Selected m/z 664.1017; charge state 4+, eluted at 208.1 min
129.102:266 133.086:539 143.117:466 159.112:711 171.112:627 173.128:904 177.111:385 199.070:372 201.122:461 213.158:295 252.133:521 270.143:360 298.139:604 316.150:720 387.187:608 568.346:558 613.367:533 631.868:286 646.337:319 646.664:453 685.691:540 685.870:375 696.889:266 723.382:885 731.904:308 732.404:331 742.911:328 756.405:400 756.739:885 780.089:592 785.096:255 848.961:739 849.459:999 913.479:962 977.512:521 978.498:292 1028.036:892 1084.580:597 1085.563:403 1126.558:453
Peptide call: (ac)-SSVAVLTQESFAEHRSGLVPQQIK
Posterior probability: 0.90
Modified residues: acetylation on the N-terminus
Elemental formula: C116H189N33O38
Backbone bonds with an ion: 10 of 23
Stretches of unproven order: S1-V3, S10-F11, A12-E13, H14-V19, P20-K24
Peak identities: 129.102 (y1-H2O) | 143.117 (VA-CO internal) | 171.112 (VA internal) | 199.070 (b2-H2O) | 213.158 (VL internal) | 298.139 (b3-H2O) | 316.150 (b3) | 387.187 (b4) | 613.367 (y5) | 631.868 (y11++) | 685.691 (y18+++) | 723.382 (y19+++) | 731.904 (y13++) | 732.404 (y13++ M+1) | 756.405 (y20+++) | 756.739 (y20+++ M+1) | 780.089 (y21+++) | 848.961 (y15++) | 849.459 (y15++ M+1) | 913.479 (y16++) | 977.512 (y17++) | 1028.036 (y18++) | 1084.580 (y19++)

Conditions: The sample was sourced from Homo sapiens. Sample details: material: colorectal tissue, microdissected cells (FFPE); clinical group: normal mucosa. The digestion used trypsin. The fragmentation method was HCD.